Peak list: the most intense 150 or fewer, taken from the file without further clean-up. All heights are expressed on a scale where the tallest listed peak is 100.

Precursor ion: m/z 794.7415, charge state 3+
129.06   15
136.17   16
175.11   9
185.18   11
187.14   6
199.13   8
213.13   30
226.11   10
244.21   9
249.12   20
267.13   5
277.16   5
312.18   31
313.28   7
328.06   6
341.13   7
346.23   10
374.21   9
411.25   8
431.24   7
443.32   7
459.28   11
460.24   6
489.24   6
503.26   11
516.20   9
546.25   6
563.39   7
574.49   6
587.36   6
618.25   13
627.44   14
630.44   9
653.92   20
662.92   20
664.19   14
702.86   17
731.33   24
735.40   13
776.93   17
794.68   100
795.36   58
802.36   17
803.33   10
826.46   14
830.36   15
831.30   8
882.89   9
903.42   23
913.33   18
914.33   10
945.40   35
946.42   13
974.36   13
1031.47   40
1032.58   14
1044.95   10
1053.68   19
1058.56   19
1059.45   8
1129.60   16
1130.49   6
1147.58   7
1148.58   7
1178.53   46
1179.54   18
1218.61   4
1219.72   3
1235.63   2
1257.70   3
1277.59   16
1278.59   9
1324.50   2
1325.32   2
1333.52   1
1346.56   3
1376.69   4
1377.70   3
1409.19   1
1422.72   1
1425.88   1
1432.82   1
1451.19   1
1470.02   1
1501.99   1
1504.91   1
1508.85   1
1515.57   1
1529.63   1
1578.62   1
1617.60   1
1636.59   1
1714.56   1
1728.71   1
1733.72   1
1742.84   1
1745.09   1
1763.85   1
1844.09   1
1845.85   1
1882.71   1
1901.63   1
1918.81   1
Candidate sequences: {"YIN(deam)DRHLPDKAIDVIDEAGAR": "35%", "YINDR(cit)HLPDKAIDVIDEAGAR": "15%"}
The doubt is over which residue is modified.
Interpreted peaks for the leading candidate: b18-H2O++ = 1031.47; y9 = 945.40; y7 = 731.33; a2 = 249.12; b11++ = 662.92; b11-H2O++ = 653.92; y19++ = 1053.68; y10 = 1058.56; b7 = 913.33; y19+++ = 702.86; b13++ = 776.93; Y immonium = 136.17; y11 = 1129.60; y8 = 830.36; b14++ = 826.46; b10++ = 627.44; y6 = 618.25; y14++ = 735.40; y9 M+1 = 946.42; y5 = 503.26; y19-NH3++ or y19-H2O++ = 1044.95; b7 M+1 = 914.33; y1 = 175.11; b15++ = 882.89; y4 = 374.21; y8 M+1 = 831.30; y10 M+1 = 1059.45; b9++ = 563.39; b4-H2O = 489.24; y11 M+1 = 1130.49; b2 = 277.16; y12 = 1257.70; b10-H2O = 1235.63; b11 = 1324.50; b11 M+1 = 1325.32

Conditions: Enzymatic digestion was performed using trypsin. Acquisition details: instrument Orbitrap Fusion, fragmentation HCD. MS2 resolution: low (0.5 m/z tolerance).